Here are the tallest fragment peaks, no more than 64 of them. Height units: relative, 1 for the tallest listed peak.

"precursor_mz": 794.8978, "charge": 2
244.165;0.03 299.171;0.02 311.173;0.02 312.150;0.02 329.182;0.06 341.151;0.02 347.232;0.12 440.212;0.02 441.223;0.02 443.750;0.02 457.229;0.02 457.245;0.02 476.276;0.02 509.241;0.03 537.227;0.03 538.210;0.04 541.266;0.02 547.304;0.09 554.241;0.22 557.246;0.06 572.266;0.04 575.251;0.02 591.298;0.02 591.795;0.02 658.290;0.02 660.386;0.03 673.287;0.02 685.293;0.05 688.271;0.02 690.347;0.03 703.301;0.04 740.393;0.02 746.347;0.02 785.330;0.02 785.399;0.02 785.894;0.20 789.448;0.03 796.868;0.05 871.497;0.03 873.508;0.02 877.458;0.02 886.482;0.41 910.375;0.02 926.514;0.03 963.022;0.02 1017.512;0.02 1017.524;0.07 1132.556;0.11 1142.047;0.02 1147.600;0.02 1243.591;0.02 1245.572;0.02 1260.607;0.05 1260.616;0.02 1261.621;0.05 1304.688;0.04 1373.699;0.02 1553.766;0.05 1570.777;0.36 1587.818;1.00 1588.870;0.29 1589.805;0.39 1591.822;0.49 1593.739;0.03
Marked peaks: 886.482 y8; 785.894 precursor-H2O++; 347.232 y3; 1132.556 y10; 547.304 y5; 1017.524 y9; 329.182 b3; 685.293 b6-H2O; 703.301 b6; 572.266 b5; 660.386 y6; 789.448 y7; 440.212 b4-NH3; 311.173 b3-H2O; 443.750 y8++; 1243.591 y11-NH3; 312.150 b3-NH3; 1260.616 y11; 476.276 y4; 1373.699 y12; 457.245 b4
Matches:
1. QSLQDMPELAELSK | confident
Chemical formula: C67H113N17O25S
Intensity explained: 28%
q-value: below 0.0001
Protein match: Chemotaxis motB protein (CCNA_01644, A0A0H3C8L1)
Organism: Caulobacter vibrioides
Residues whose order the peaks leave open: Q1-S2, L12-K14

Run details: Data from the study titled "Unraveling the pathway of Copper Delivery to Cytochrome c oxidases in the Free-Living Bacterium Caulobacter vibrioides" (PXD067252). Sample origin: Caulobacter vibrioides NA1000. Conditions of this sample: strain: NA1000; material: whole cells. enzyme=trypsin. What were the spectra measured on? timsTOF Pro.